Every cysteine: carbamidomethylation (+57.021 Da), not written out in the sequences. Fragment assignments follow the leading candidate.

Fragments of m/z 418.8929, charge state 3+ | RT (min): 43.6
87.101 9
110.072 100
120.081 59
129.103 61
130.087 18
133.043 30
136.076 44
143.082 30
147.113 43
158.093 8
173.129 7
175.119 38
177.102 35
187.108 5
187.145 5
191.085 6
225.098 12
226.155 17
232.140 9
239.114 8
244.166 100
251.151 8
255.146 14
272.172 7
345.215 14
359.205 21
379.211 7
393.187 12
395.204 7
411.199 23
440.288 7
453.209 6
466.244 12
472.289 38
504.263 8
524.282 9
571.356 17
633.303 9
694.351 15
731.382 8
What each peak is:
mz,ion
175.119,y1 +R
272.172,y2 +P
359.205,y3 +S
472.289,y4 +L
571.356,y5 +V
731.382,y6 +C
225.098,b2 +HS
411.199,b4 +SV
524.282,b5 +I
158.093,y1-NH3
255.146,y2-NH3
393.187,b4-H2O
110.072,imm H
133.043,imm C(cam)
Best hit: HSSVICVLSPR, probability 0.99
Modifications: only the fixed ones; Molecular formula: C53H91N17O16S; Precursor error: +1.5 ppm; Intensity explained: 38%; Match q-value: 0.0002; Measured neutral mass: 1253.657 Da

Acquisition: Sample species: Arabidopsis thaliana. Conditions of this sample: strain: Col-0; material: roots; treatment: naphthyl acetic acid; dose: 5 µM; time: 3 days after treatment (17 days growth); medium: 0.3x Murashige and Skoog, 1% sucrose, liquid; extract: anti-GFP co-immunoprecipitation of crosslinked microsomes. The protease here was trypsin. Measurements were performed with Q Exactive as the instrument.